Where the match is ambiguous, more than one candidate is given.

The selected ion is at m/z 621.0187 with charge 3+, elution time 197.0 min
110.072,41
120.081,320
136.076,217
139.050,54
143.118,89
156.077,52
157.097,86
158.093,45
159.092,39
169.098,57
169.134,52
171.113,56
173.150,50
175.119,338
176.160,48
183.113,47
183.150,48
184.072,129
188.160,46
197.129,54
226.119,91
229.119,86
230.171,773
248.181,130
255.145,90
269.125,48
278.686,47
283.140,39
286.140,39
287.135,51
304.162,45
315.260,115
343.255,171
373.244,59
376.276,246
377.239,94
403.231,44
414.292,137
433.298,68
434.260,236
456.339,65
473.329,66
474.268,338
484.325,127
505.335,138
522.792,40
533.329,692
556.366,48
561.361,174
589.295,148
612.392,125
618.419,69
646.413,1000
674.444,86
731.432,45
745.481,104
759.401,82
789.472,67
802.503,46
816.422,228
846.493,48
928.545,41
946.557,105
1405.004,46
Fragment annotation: [(175.119, "y1+"), (304.162, "y2+"), (403.231, "y3+"), (474.268, "y4+"), (589.295, "y5+"), (759.401, "y7+"), (816.422, "y8+"), (377.239, "b1+"), (434.260, "b2+"), (533.329, "b3+"), (646.413, "b4+"), (745.481, "b5+"), (802.503, "b6+"), (946.557, "b8+"), (158.093, "y1-NH3+"), (287.135, "y2-NH3+"), (928.545, "b8-H2O+"), (505.335, "a3+"), (618.419, "a4+"), (143.118, "internal GL-CO"), (157.097, "internal GV"), (171.113, "internal GL"), (229.119, "internal LD"), (286.140, "internal GLD"), (120.081, "imm(F)"), (230.171, "cleaved tag")]
First choice: [TMT6plex]-FGVLVGSGVGGLDAVER (confidence 0.99)
Modified residues: a TMT 6/10/11-plex tag on the N-terminus; Chemical formula: C80[13C]4H138N21[15N]O25; Precursor error: +1.9 ppm; Share of listed intensity explained: 63%; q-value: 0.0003; Protein match: Nodulation protein E (EMIHUDRAFT_415523, R1F3A0); Order not fixed by the main ion series: S7-G8, G11-L12

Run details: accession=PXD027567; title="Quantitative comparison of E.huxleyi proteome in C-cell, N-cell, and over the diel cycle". The sample was sourced from Emiliania huxleyi. Protein cleavage by trypsin. Recorded with HCD fragmentation (instrument: Q Exactive HF).